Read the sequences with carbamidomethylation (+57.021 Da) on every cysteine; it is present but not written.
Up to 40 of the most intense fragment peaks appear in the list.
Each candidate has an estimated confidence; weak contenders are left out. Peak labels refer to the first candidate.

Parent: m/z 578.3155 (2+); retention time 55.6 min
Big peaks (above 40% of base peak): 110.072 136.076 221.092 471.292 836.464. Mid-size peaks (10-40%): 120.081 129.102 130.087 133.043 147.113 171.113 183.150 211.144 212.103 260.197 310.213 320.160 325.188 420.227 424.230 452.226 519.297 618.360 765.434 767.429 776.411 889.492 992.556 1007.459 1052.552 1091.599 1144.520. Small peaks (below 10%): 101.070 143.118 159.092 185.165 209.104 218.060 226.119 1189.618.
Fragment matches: 136.076: immonium Y | 471.292: y4 | 221.092: b2 | 836.464: y7 | 212.103: internal PN | 765.434: y6 | 618.360: y5 | 129.102: y1-H2O | 147.113: y1 | 320.160: b3 | 325.188: internal PNL | 992.556: y9 | 130.087: y1-NH3 | 260.197: y2 | 120.081: immonium F
Putative peptide: YGVAFFPNLK
How sure: 99%
Modifications: none | Molecular formula: C58H82N12O13 | Mass error: +3.5 ppm | Share of listed intensity explained: 49% | Bonds covered: 8 of 9 | Precursor neutral mass: 1154.616 Da | Residues the ladder does not order: P7-N8
Another precursor seems to contribute: IGSVAHPMTPEHYIAWVCLK, charge 4, m/z 578.05; its peaks: 171.113: b2 | 420.227: y3 | 519.297: y4 | 776.411: y6 | 889.492: y7 | 1189.618: y9

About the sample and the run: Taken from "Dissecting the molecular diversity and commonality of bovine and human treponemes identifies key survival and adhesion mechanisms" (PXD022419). Recorded for this sample: organism: Treponema pedis; material: cell pellet. Digest: trypsin. The mass spectrometer used for acquisition was Q Exactive.